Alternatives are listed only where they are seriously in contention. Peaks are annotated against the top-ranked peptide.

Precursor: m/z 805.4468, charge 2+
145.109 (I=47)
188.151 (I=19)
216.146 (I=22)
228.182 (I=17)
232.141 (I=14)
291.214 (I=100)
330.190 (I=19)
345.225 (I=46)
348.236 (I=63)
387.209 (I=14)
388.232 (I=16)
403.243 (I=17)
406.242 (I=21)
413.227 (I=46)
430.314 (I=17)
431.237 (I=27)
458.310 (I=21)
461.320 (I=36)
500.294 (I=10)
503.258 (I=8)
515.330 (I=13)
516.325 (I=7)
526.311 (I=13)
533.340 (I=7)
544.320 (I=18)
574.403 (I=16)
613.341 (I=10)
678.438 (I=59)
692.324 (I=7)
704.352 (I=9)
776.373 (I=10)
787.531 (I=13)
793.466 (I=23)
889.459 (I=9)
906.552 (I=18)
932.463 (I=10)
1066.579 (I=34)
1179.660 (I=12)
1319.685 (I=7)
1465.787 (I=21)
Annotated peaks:
291.214 y1 +K(itraq4)
406.242 y2 +D
678.438 y3 +K(itraq4)
793.466 y4 +D
906.552 y5 +I
1066.579 y6 +C(cam)
1179.660 y7 +L
216.146 b1 +(itraq4)-A
330.190 b2 +N
431.237 b3 +T
544.320 b4 +L
704.352 b5 +C(cam)
932.463 b7 +ID
1319.685 b9 +K(itraq4)D
388.232 y2-H2O
413.227 b3-H2O
526.311 b4-H2O
188.151 a1
403.243 a3
516.325 a4
387.209 int LC(cam)I
503.258 int DK(itraq4)D
145.109 intact tag
Proposed peptide: (itraq4)-ANTLC(cam)IDK(itraq4)DK(itraq4)
Certainty: 99%
Lower-ranked matches: n/a
Modified residues: an iTRAQ 4-plex tag on the N-terminus, carbamidomethylation on C5, an iTRAQ 4-plex tag on K8 and an iTRAQ 4-plex tag on K10
Molecular formula: C60[13C]9H120N17[15N]3O21S
Calculated monoisotopic mass: 1608.8871 Da
Mass error: -5.0 ppm
Explained intensity: 63%
Cleavages seen: 9 of 9
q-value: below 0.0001
Protein's organism: Mus musculus
Precursor neutral mass: 1608.879 Da
Residues the ladder does not order: none

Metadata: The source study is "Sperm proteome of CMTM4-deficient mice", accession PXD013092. The sample was taken from Mus musculus. Recorded for this sample: material: sperm; itraq mix: Cmtm4 knockout and wild type. Enzyme: trypsin. Instrument for these spectra: Q Exactive.